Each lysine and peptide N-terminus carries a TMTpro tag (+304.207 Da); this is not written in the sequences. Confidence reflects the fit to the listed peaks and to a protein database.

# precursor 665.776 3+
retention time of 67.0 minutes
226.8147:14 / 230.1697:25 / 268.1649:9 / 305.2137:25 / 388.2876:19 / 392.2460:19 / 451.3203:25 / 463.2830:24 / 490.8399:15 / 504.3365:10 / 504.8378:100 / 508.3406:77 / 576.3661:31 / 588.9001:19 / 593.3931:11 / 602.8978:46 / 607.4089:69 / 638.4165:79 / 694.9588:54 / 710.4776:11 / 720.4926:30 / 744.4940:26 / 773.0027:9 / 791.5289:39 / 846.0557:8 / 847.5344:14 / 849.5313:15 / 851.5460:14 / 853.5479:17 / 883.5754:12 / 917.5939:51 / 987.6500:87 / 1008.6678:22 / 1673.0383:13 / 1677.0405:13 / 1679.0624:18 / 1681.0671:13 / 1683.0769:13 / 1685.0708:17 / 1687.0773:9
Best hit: SALKPVAIVGK
Estimated probability: 0.99
Monoisotopic mass: 1994.3074 Da; Explained intensity: 69%; Bond coverage: 9 of 10; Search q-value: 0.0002; Protein: Cytosol aminopeptidase (pepA, Q6MK58); Neutral mass: 1994.306 Da; Stretches of unproven order: P5-V6
Peak identities: 504.8378 b(4)²⁺, 987.6500 y(7), 638.4165 b(7)²⁺, 508.3406 y(2), 607.4089 y(3), 694.9588 b(8)²⁺, 602.8978 b(6)²⁺, 791.5289 y(5), 576.3661 b(3), 720.4926 y(4), 744.4940 b(9)²⁺, 305.2137 cleaved tag, 451.3203 y(1), 463.2830 b(2), 1008.6678 b(4), 392.2460 b(1), 710.4776 y(8)²⁺, 268.1649 internal PVA, 773.0027 b(10)²⁺

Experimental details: Species sampled: Bdellovibrio bacteriovorus HD100. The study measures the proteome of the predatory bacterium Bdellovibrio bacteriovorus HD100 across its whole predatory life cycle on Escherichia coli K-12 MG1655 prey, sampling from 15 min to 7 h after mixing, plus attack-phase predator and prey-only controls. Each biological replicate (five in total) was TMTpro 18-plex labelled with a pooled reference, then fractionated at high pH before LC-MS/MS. Recorded for this sample: strain: HD100 and K-12 MG1655; material: cell pellet; genotype: wild type; medium: Ca/HEPES buffer. The peptides result from digestion with trypsin. Tandem mass spectra were obtained on Orbitrap Fusion Lumos.